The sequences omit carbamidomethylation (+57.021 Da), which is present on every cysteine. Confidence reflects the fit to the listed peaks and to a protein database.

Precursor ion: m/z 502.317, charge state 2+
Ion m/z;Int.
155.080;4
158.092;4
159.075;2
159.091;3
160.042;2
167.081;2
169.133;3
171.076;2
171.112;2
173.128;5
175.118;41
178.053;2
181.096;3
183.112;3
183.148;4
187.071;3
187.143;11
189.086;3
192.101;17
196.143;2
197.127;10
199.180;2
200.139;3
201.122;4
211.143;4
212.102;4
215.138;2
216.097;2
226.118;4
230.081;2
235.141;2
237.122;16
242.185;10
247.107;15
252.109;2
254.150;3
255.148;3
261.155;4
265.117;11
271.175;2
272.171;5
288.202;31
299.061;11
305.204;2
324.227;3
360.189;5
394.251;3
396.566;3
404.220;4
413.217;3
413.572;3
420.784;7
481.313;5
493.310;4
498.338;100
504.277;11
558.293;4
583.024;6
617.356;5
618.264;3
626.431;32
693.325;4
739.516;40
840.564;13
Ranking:
1. YTLKPLLR (confidence 99%)
Chemical formula: C48H82N12O11
Calculated monoisotopic mass: 1002.6226 Da
Bond coverage: 6 of 7
Source protein: A disintegrin and metalloproteinase with thrombospondin motifs 5 (Adamts5, Q9R001)
Location: 165-172
Organism: Mus musculus
Measured neutral mass: 1002.619 Da
Assignments: 175.118 [y1]; 288.202 [y2]; 498.338 [y4]; 626.431 [y5]; 739.516 [y6]; 840.564 [y7]; 420.784 [y7^2+]; 265.117 [b2]; 158.092 [y1-17]; 271.175 [y2-17]; 481.313 [y4-17]; 305.204 [y5-17^2+]; 247.107 [b2-18]; 360.189 [b3-18]; 237.122 [a2]; 493.310 [precursor-18^2+]; 183.148 [int PL-28]; 187.143 [int TL-28]; 197.127 [int TL-18]; 211.143 [int PL]; 215.138 [int TL]; 242.185 [int LK]; 324.227 [int PLL]

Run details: The sample was prepared from Mus musculus. Experimental condition: strain: conditionally immortalized mouse podocyte line; material: differentiated podocytes (cultured cells); treatment: dasatinib; dose: 2 µM; time: 1 h treatment; extract: phosphotyrosine immunoprecipitation, in-gel trypsin digest. The peptides result from digestion with trypsin. Mass spectrometer: Q Exactive.